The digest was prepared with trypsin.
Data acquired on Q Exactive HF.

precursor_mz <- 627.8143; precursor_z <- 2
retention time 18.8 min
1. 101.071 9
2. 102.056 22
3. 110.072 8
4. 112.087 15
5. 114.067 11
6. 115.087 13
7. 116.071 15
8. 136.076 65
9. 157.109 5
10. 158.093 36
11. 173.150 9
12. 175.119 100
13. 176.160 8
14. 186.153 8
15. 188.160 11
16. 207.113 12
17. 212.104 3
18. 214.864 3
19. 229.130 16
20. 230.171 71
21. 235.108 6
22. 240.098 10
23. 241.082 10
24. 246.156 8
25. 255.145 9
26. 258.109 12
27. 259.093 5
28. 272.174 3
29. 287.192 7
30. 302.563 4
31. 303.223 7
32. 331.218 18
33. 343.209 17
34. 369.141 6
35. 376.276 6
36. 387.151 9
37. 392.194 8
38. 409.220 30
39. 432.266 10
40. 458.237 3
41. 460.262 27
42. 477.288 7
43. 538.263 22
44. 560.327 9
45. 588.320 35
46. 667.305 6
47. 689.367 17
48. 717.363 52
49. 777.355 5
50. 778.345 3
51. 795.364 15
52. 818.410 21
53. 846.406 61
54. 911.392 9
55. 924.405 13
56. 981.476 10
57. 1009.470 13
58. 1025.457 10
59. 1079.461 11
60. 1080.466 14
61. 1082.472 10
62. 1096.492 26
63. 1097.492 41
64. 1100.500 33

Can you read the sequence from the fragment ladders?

Converting the precursor at m/z 627.8143 (2+) to neutral mass gives 1253.614 Da.

y ladder (C-terminus first), start = water + proton (19.018):
y1 175.119: +156.101 = R
y2 246.156: +71.037 = A
y3 409.220: +163.064 = Y
y4 538.263: +129.043 = E
y5 667.305: +129.042 = E
y6 795.364: +128.059 = Q
y7 924.405: +129.041 = E
Going from the last y ion to the whole peptide (MH+): 330.22 = T with the terminal +229.16

We read the b series from the N-terminus, starting from a proton (1.007):
b1 331.218: +330.211 = T with the terminal +229.16
b2 460.262: +129.044 = E
b3 588.320: +128.058 = Q
b4 717.363: +129.043 = E
b5 846.406: +129.043 = E
b6 1009.470: +163.064 = Y
Interval from the last b ion to the full peptide (MH+ less H2O): 227.14 = a mass that would fit A + R, or L/I + N, or Q + V

The matching sequence is (tmt)-TEQEEYAR, which has a calculated mass of 1253.609 Da.

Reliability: 99%
Annotated peaks: y1 = 175.119, y2 = 246.156, y3 = 409.220, y4 = 538.263, y5 = 667.305, y6 = 795.364, y7 = 924.405, b1 = 331.218, b2 = 460.262, b3 = 588.320, b4 = 717.363, b5 = 846.406, b6 = 1009.470, y1-H2O = 157.109, y1-NH3 = 158.093, y2-NH3 = 229.130, y3-NH3 = 392.194, y6-H2O = 777.355, y6-NH3 = 778.345, a1 = 303.223, a2 = 432.266, a3 = 560.327, a4 = 689.367, a5 = 818.410, a6 = 981.476, internal-YA-CO = 207.113, internal-YA = 235.108, internal-EQ-H2O = 240.098, internal-EE-H2O = 241.082, internal-EQ = 258.109, internal-EE = 259.093, internal-EQE-H2O = 369.141, internal-EQE = 387.151, immonium Q = 101.071, immonium E = 102.056, immonium R-NH3 = 112.087, immonium Y = 136.076, cleaved tag = 230.171